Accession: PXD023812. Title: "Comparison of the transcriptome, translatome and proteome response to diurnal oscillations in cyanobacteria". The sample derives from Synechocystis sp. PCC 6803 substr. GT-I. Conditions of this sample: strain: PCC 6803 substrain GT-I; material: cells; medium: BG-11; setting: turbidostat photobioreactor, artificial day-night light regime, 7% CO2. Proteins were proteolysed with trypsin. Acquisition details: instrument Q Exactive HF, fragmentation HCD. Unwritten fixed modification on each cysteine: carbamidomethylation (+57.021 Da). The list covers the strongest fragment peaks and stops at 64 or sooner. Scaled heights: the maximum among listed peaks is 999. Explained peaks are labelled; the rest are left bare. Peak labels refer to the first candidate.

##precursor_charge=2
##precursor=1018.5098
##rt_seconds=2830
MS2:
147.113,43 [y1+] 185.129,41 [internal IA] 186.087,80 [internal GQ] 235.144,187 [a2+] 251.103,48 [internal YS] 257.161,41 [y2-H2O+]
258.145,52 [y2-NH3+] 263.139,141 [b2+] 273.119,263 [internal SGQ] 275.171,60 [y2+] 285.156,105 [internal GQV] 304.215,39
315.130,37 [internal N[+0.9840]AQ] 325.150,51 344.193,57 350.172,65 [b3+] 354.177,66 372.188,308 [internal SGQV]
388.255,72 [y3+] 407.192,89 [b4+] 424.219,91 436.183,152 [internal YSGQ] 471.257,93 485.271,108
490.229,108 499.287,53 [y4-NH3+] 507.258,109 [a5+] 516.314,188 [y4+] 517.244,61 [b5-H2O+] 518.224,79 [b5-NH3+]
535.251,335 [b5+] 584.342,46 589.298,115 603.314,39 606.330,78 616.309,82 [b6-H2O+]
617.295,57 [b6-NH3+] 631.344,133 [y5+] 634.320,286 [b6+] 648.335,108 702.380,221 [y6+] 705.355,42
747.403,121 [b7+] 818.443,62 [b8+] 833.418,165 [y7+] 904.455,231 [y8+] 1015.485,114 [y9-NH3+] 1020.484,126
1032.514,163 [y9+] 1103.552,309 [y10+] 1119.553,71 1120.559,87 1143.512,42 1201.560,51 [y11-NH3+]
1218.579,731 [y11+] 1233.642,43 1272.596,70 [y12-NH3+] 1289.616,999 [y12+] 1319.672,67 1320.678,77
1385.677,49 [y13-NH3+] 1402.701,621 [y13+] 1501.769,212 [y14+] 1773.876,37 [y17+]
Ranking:
1. VYSGQVIAN[+0.9840]AQAMADQLQK, 99%
Modified residues: deamidation on N9
Explained intensity: 82%
Bond coverage: 17 of 18
From protein: Serine hydroxymethyltransferase (glyA, P77962)
Protein's organism: Synechocystis sp.
Neutral mass: 2035.005 Da